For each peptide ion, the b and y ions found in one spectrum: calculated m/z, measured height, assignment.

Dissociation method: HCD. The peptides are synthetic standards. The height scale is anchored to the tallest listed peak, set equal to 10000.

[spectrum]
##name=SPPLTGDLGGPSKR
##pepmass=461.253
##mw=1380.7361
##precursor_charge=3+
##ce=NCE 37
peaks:
175.119:3601 <y1>, 185.092:4199 <b2>, 244.153:1801 <y4(2+)>, 272.664:1500 <y5(2+)>, 282.145:700 <b3>, 301.174:1600 <y6(2+)>
303.214:600 <y2>, 357.716:1700 <y7(2+)>, 390.246:1600 <y3>, 395.229:300 <b4>, 415.230:400 <y8(2+)>, 443.741:800 <y9(2+)>
487.299:2700 <y4>, 494.265:2400 <y10(2+)>, 544.320:3101 <y5>, 550.807:900 <y11(2+)>, 553.298:100 <b6>, 599.333:1300 <y12(2+)>
601.342:10000 <y6>, 668.325:400 <b7>, 714.426:6201 <y7>, 829.453:1300 <y8>, 886.474:3799 <y9>, 987.522:8101 <y10>
1100.606:1899 <y11>

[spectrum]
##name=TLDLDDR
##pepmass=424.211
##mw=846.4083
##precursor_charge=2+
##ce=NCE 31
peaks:
175.119:2100 <y1>, 215.139:1400 <b2>, 290.146:4900 <y2>, 330.166:500 <b3>, 405.173:900 <y3>, 518.257:2600 <y4>
633.284:10000 <y5>, 746.368:700 <y6>

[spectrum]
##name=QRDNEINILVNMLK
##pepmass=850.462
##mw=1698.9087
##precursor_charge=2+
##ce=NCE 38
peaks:
147.113:6401 <y1>, 260.197:6401 <y2>, 285.167:600 <b2>, 391.237:1200 <y3>, 400.194:1000 <b3>, 435.707:7900 <b7(2+)>
492.249:6099 <b8(2+)>, 505.280:1700 <y4>, 548.791:1200 <b9(2+)>, 604.349:1100 <y5>, 643.279:3101 <b5>, 717.433:1100 <y6>
720.867:900 <b12(2+)>, 756.363:2300 <b6>, 870.406:10000 <b7>, 983.490:7998 <b8>, 1096.575:6001 <b9>, 1195.643:2300 <b10>
1309.686:3000 <b11>, 1440.726:800 <b12>

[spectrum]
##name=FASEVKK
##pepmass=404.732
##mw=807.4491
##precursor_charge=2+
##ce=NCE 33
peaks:
147.113:2500 <y1>, 219.113:3999 <b2>, 275.208:7100 <y2>, 295.679:500 <y5(2+)>, 306.145:500 <b3>, 331.198:500 <y6(2+)>
374.276:3799 <y3>, 435.187:200 <b4>, 503.319:1200 <y4>, 590.351:10000 <y5>, 661.388:7998 <y6>

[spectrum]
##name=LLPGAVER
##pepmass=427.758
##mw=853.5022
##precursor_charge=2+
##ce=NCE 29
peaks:
175.119:500 <y1>, 227.175:700 <b2>, 304.162:100 <y2>, 314.674:10000 <y6(2+)>, 403.230:300 <y3>, 474.267:900 <y4>
531.289:3999 <y5>, 628.341:6201 <y6>

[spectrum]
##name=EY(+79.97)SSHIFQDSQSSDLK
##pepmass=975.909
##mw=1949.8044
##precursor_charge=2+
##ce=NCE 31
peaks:
147.113:3201 <y1>, 260.197:4500 <y2>, 375.224:1801 <y3>, 462.256:2300 <y4>, 549.288:2400 <y5>, 684.203:5698 <b5>
764.378:3799 <y7>, 797.287:5298 <b6>, 879.405:2600 <y8>, 944.355:2200 <b7>, 1007.464:3000 <y9>, 1072.414:800 <b8>
1154.532:10000 <y10>, 1187.441:2200 <b9>, 1267.616:2500 <y11>, 1404.675:1000 <y12>

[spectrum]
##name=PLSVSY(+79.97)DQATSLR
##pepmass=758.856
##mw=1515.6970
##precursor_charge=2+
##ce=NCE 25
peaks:
175.119:1000 <y1>, 211.144:4500 <b2>, 288.203:400 <y2>, 298.176:4199 <b3>, 375.235:1200 <y3>, 397.245:2000 <b4>
476.283:1400 <y4>, 484.277:700 <b5>, 547.320:1400 <y5>, 560.737:1000 <y9(2+)>, 610.271:600 <y10(2+)>, 653.787:1899 <y11(2+)>
675.378:1899 <y6>, 710.329:1600 <y12(2+)>, 727.306:300 <b6>, 790.405:1801 <y7>, 842.333:1000 <b7>, 970.392:300 <b8>
1033.435:2400 <y8>, 1041.429:400 <b9>, 1120.467:10000 <y9>, 1142.477:300 <b10>, 1219.535:3501 <y10>, 1306.568:9600 <y11>
1419.652:600 <y12>

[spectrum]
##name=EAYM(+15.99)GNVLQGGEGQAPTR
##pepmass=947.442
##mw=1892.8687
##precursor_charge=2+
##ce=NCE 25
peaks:
175.119:700 <y1>, 201.087:200 <b2>, 364.150:400 <b3>, 373.219:5400 <y3>, 444.257:2500 <y4>, 511.186:600 <b4>
568.207:300 <b5>, 572.315:500 <y5>, 629.337:2400 <y6>, 682.250:900 <b6>, 758.379:800 <y7>, 765.870:1899 <y15(2+)>
781.319:2500 <b7>, 815.401:2000 <y8>, 847.402:3000 <y16(2+)>, 872.422:9600 <y9>, 894.403:1100 <b8>, 1000.481:7798 <y10>
1022.461:1400 <b9>, 1079.483:200 <b10>, 1113.565:10000 <y11>, 1136.504:200 <b11>, 1212.633:2300 <y12>, 1265.547:400 <b12>
1322.568:200 <b13>, 1326.676:900 <y13>, 1383.698:3101 <y14>, 1450.627:400 <b14>, 1521.664:800 <b15>, 1530.733:700 <y15>

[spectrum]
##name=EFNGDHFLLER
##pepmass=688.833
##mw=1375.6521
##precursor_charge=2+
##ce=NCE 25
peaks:
175.119:3999 <y1>, 277.118:1600 <b2>, 304.162:2100 <y2>, 391.161:500 <b3>, 407.732:1801 <y6(2+)>, 417.246:2800 <y3>
448.183:300 <b4>, 465.246:200 <y7(2+)>, 493.756:1300 <y8(2+)>, 530.330:2800 <y4>, 550.778:10000 <y9(2+)>, 563.210:800 <b5>
624.312:4399 <y10(2+)>, 677.398:3701 <y5>, 700.269:1500 <b6>, 814.457:4099 <y6>, 847.337:1100 <b7>, 929.484:1000 <y7>
960.421:1200 <b8>, 986.505:3401 <y8>, 1073.505:600 <b9>, 1100.548:3301 <y9>, 1202.548:1000 <b10>

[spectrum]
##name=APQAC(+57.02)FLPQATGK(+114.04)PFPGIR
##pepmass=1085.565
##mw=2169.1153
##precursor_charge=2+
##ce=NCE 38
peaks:
169.097:400 <b2>, 175.119:700 <y1>, 297.156:2600 <b3>, 345.224:100 <y3>, 368.193:1000 <b4>, 442.277:1100 <y4>
528.224:700 <b5>, 589.346:200 <y5>, 675.292:400 <b6>, 686.398:2000 <y6>, 788.376:300 <b7>, 928.536:300 <y7>
985.558:900 <y8>, 1086.605:900 <y9>, 1157.643:1000 <y10>, 1285.701:300 <y11>, 1382.754:10000 <y12>, 1495.838:1200 <y13>
1642.906:800 <y14>, 1802.937:500 <y15>, 1873.974:400 <y16>